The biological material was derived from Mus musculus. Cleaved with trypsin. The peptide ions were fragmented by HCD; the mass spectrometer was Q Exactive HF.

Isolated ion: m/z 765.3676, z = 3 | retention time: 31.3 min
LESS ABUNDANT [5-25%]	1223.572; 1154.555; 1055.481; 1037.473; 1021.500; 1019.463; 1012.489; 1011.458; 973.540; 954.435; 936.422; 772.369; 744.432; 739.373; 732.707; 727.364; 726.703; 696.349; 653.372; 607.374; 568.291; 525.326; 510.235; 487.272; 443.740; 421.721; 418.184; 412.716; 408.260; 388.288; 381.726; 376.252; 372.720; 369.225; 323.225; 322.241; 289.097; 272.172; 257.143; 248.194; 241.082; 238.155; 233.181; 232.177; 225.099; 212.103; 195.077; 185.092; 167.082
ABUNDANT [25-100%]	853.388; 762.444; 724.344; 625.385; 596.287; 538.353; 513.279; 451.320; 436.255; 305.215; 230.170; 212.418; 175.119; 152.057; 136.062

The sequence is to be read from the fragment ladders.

For the precursor at m/z 765.3676 in charge state 3+, the neutral mass is 2293.081 Da.

y series, read from the C-terminus, starting from water plus a proton (19.018):
y1 451.320: +432.302 = K(+304.21)
y2 538.353: +87.033 = S
y3 625.385: +87.032 = S
y4 762.444: +137.059 = H
y6 973.540: +211.096 = maybe N + P; order not shown
Step from the final y ion to the whole peptide (MH+): 1320.55 = a gap (residues unknown)

In the b series, reading runs from the N-terminus and begins at a proton (1.007):
b1 436.255: +435.248 = M with the terminal +304.21
b2 596.287: +160.032 = C(+57.02)
b3 724.344: +128.057 = Q
b4 853.388: +129.044 = E
b5 954.435: +101.047 = T
b6 1055.481: +101.046 = T
b7 1154.555: +99.074 = V

b 1154.555 plus y 973.540 differs from the neutral mass plus two protons by 167.00 = S(+79.97)

Reading, N- to C-terminus: [TMTpro]-MC[Carbamidomethyl]QETTVS[Phospho](211.096 Da)HSSK[TMTpro] (unresolved stretches are given as masses).

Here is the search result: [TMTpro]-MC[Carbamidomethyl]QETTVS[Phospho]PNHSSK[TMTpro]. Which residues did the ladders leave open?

Gap 211.096 -> PN (211.096)
Its calculated mass is 2293.073 Da, and the precursor gives 2293.081.

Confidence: 0.99
Interpreted peaks: 451.320 (y1), 538.353 (y2), 625.385 (y3), 762.444 (y4), 381.726 (y4^2), 973.540 (y6), 487.272 (y6^2), 436.255 (b1), 596.287 (b2), 724.344 (b3), 853.388 (b4), 954.435 (b5), 1055.481 (b6), 1154.555 (b7), 607.374 (y3-18), 744.432 (y4-18), 372.720 (y4-18^2), 936.422 (b5-18), 1037.473 (b6-18), 1223.572 (b8-98), 408.260 (a1), 568.291 (a2), 696.349 (a3), 732.707 (prec-98^3), 212.103 (internal-PN), 225.099 (internal-HS), 289.097 (internal-C[Carbamidomethyl]Q), 305.215 (tag ion)